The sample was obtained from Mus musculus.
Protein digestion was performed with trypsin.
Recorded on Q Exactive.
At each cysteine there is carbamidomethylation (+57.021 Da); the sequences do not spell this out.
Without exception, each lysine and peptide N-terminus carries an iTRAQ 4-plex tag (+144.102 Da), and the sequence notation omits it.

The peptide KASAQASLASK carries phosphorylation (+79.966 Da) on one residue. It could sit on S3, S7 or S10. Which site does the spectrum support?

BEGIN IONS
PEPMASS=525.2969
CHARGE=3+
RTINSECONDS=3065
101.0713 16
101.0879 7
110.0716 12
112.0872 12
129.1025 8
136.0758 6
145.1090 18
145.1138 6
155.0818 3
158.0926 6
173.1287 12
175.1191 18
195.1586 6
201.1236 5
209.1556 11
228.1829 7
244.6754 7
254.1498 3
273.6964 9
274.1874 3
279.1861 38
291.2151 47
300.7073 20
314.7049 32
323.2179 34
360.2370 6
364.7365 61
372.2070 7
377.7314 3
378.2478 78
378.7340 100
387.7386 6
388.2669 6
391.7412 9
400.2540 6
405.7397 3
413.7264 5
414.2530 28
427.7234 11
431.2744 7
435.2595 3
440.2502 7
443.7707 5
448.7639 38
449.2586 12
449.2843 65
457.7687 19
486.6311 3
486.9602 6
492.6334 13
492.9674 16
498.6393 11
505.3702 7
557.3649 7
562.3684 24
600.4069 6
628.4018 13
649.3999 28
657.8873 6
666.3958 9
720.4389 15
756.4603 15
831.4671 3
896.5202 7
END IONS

It sits on S3: KAS(+79.97)AQASLASK. S3 fits b5++ at 427.7234, y5 at 649.3999 and y6 at 720.4389; the alternative, S7, fails to. Supporting ion data: y2 at 378.2478, y3 at 449.2843 and y5 at 649.3999. Fit: S3, not S10.

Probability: 0.99
Fragment matches: 101.0713 -> immonium Q; 145.1090 -> cleaved tag; 173.1287 -> internal-SL-CO; 201.1236 -> internal-SL; 209.1556 -> b1++; 244.6754 -> b2++; 274.1874 -> y1-NH3; 279.1861 -> b3-H3PO4++; 291.2151 -> y1; 314.7049 -> b4-H3PO4++; 360.2370 -> y2-H2O; 378.2478 -> y2; 378.7340 -> b5-H3PO4++; 414.2530 -> b6-H3PO4++; 427.7234 -> b5++; 431.2744 -> y3-H2O; 449.2843 -> y3; 457.7687 -> b7-H3PO4++; 492.6334 -> p-H3PO4+++; 492.9674 -> p-H3PO4+++ 13C; 557.3649 -> b3-H3PO4; 562.3684 -> y4; 628.4018 -> b4-H3PO4; 649.3999 -> y5; 720.4389 -> y6; 756.4603 -> b5-H3PO4; 831.4671 -> y7-NH3